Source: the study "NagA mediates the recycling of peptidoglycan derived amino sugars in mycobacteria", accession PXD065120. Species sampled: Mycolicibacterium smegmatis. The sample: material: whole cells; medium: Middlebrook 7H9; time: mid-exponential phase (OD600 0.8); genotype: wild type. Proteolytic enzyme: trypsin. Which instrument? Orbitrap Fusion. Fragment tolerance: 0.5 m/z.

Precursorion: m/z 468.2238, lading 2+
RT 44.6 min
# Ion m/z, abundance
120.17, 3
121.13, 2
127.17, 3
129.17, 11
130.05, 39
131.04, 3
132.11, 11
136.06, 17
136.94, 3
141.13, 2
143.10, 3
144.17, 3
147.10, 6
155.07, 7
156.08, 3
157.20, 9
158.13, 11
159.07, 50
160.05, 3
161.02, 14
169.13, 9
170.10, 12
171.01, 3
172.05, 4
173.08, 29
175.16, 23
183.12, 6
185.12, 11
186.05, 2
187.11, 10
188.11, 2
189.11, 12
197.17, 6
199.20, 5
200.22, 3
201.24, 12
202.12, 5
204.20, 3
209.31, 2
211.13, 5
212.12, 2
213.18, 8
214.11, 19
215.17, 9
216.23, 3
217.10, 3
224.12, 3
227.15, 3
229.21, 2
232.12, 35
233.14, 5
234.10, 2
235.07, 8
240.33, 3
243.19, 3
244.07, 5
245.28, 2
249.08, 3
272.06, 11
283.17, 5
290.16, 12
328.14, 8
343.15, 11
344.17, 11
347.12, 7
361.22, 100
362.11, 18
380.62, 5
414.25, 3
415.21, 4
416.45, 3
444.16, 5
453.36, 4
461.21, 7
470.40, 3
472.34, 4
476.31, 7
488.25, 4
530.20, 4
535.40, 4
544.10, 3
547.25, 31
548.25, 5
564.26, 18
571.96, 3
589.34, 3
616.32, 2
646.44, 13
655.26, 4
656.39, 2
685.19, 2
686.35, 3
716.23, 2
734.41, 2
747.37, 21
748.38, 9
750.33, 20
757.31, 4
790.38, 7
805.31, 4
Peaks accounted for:
ion	m/z
y1	175.16
y2	361.22
y3	476.31
y4	547.25
y5	646.44
y6	747.37
b2	189.11
b3	290.16
y1-H2O	157.20
y1-NH3	158.13
y2-H2O	343.15
b3-H2O	272.06
a2	161.02
W immonium	159.07
y2 iso1	362.11
y4 iso1	548.25
y6 iso1	748.38
Candidate peptides:
- GMTVADWR (confidence 99%)
Calculated monoisotopic mass: 934.4331 Da
Matched intensity: 41%
Cleavages seen: 6 of 7
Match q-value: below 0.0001
Measured neutral mass: 934.433 Da